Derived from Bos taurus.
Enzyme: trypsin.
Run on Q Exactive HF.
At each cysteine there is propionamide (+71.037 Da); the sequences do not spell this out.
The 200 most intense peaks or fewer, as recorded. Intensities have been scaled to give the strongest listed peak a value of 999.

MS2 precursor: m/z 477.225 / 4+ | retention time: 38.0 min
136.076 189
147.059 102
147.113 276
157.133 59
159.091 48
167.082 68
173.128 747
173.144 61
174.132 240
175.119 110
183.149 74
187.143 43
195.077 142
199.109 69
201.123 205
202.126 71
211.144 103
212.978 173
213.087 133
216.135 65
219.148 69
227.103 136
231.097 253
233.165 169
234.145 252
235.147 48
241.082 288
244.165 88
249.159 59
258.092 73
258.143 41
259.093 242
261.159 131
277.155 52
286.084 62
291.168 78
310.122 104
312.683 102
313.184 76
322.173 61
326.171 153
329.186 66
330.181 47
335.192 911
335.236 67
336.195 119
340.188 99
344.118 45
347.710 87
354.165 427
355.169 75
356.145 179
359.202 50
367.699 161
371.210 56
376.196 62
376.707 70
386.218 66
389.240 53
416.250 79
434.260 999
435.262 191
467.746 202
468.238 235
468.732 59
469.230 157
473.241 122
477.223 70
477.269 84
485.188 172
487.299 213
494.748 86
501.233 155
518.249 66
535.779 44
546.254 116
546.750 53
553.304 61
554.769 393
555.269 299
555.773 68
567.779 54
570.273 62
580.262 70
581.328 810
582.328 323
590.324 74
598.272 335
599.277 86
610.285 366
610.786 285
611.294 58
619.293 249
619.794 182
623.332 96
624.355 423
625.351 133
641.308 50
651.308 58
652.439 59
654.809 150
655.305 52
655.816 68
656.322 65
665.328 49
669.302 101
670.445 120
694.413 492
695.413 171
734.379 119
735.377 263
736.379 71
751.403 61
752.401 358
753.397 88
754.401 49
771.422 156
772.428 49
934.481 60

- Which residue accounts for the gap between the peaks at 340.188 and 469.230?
  They sit 129.042 apart, and that matches glutamate (E) (residue mass 129.043).

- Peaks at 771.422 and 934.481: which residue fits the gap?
  The match is tyrosine (Y): gap 163.059, residue mass 163.063.

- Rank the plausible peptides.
    LPEEEAECYFHSRPK 99%

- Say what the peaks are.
  imm. Y: 136.076
y1: 147.113
a2: 183.149
b2: 211.144
y2: 244.165
y5 2+: 312.683
y5 2+ M+1: 313.184
b3-H2O: 322.173
b3: 340.188
internal PEE: 356.145
y6 2+: 386.218
y7 2+: 467.746
b4: 469.230
precursor 4+: 477.223
internal CYF: 485.188
y4: 487.299
y8-NH3 2+: 546.254
y8 2+: 554.769
y8 2+ M+1: 555.269
y8 2+ M+2: 555.773
a5: 570.273
b5-H2O: 580.262
b5: 598.272
b5 M+1: 599.277
y9-H2O 2+: 610.285
y9-H2O 2+ M+1: 610.786
y9 2+: 619.293
y9 2+ M+1: 619.794
y5: 624.355
b6-H2O: 651.308
y10 2+: 654.809
b6: 669.302
y6: 771.422
y6 M+1: 772.428
y7: 934.481
Apparently also in the isolation window: EELFVTSK, charge 2, m/z 476.75; its peaks: y2 234.145, b2 259.093, y3 335.192, y4 434.260, y5 581.328, y6 694.413